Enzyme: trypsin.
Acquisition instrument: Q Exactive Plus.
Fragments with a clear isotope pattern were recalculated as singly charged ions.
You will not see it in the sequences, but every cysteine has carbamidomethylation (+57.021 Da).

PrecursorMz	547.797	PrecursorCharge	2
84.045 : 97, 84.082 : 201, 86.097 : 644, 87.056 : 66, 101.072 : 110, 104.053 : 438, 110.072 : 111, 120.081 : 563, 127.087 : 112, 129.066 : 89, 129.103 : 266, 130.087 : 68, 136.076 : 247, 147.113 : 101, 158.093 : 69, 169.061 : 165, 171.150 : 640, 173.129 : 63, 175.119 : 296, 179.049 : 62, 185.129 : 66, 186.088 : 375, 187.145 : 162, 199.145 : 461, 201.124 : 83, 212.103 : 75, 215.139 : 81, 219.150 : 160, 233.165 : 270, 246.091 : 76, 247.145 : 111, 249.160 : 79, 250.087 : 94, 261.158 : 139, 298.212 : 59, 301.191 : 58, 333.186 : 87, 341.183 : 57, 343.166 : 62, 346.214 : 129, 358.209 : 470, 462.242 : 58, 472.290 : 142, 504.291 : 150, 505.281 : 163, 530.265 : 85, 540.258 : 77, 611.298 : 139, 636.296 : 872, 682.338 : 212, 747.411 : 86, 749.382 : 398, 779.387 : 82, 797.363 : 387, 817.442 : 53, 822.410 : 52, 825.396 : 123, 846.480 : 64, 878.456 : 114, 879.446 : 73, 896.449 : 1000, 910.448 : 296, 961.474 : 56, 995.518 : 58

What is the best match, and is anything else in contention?
VVFISSESAR
Certainty: very high

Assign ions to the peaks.
84.045  Imm-E-18
86.097  Imm-L/I
120.081  Imm-F
158.093  y1-17
171.150  a2
173.129  int(IS-28)
175.119  y1
199.145  b2
201.124  int(IS)
219.150  int(VF-28)
233.165  int(FI-28)
247.145  int(VF)
261.158  int(FI)
333.186  y3
346.214  b3
636.296  y6
749.382  y7
896.449  y8
995.518  y9

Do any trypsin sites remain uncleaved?
No, none.

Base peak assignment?
The m/z 896.449 peak is y8, meaning the last 8 residues (FISSESAR), charge 1+.

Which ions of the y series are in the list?
y1, y3, y6, y7, y8 and y9.